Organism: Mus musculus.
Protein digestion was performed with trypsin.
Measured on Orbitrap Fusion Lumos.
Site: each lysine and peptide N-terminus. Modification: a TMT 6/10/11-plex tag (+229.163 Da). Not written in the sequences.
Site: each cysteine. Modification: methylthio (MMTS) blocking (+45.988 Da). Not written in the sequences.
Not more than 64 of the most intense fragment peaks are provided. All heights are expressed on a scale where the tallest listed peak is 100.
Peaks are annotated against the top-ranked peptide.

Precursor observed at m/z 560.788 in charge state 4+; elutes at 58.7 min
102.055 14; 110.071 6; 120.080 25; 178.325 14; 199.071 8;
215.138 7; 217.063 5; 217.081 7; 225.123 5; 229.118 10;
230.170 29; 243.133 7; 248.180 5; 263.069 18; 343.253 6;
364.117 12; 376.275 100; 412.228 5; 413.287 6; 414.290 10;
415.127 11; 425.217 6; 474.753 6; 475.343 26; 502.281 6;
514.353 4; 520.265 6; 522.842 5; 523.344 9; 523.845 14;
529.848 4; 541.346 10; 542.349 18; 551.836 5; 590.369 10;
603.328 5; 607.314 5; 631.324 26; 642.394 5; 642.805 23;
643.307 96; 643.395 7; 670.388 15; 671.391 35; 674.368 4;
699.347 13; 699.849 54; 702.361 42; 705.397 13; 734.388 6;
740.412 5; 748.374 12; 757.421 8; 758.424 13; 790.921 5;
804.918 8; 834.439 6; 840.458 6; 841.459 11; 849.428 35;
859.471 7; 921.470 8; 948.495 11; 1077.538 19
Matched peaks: 376.275: y1 +K, 475.343: y2 +V, 590.369: y3 +D, 705.397: y4 +D, 834.439: y5 +E, 921.470: y6 +S, 502.281: b3 +QSG, 631.324: b4 +E, 702.361: b5 +A, 849.428: b6 +F, 948.495: b7 +V, 1077.538: b8 +E, 603.328: a4, 674.368: a5, 102.055: Imm-E, 120.080: Imm-F, 230.170: intact tag
Potential peptides: {"QSGEAFVELESEDDVK": 0.99}
Modifications: only the fixed ones
Chemical formula: C91[13C]8H156N20[15N]2O36
Theoretical neutral mass: 2239.1262 Da
Source protein: Heterogeneous nuclear ribonucleoprotein F (Hnrnpf, Q9Z2X1)
Order not shown by the fragments: Q1-G3, L9-E10